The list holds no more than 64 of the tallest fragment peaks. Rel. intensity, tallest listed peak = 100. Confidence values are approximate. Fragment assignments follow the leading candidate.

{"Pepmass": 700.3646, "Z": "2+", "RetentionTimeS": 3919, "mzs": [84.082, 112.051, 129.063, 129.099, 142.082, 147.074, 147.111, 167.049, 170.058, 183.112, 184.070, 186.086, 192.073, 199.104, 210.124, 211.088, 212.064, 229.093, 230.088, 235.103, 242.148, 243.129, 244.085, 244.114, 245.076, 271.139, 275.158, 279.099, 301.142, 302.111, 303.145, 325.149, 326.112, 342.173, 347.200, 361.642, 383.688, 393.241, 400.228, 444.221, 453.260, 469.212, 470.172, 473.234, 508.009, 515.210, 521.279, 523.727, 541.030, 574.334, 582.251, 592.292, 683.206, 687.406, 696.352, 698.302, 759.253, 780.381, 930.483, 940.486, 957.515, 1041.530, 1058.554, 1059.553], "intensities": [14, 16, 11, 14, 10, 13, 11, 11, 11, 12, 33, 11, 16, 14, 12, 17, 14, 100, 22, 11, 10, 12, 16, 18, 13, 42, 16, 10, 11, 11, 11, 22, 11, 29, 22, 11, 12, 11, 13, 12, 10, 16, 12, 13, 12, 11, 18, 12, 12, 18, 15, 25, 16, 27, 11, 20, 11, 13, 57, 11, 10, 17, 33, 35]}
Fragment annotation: 347.200 y3+; 574.334 y5+; 687.406 y6+; 930.483 y8+; 1058.554 y9+; 229.093 b2+; 342.173 b3+; 444.221 y4-NH3+; 1041.530 y9-NH3+; 521.279 y9-NH3++; 212.064 b2-NH3+; 325.149 b3-NH3+; 1059.553 y9+ M+1
Best hit: NNIQDQLLNTAR, 99%
Error: -4.9 ppm; Share of listed intensity explained: 36%

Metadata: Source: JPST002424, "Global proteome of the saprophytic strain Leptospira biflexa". Proteins were cut into peptides with trypsin. The instrument used was Q Exactive.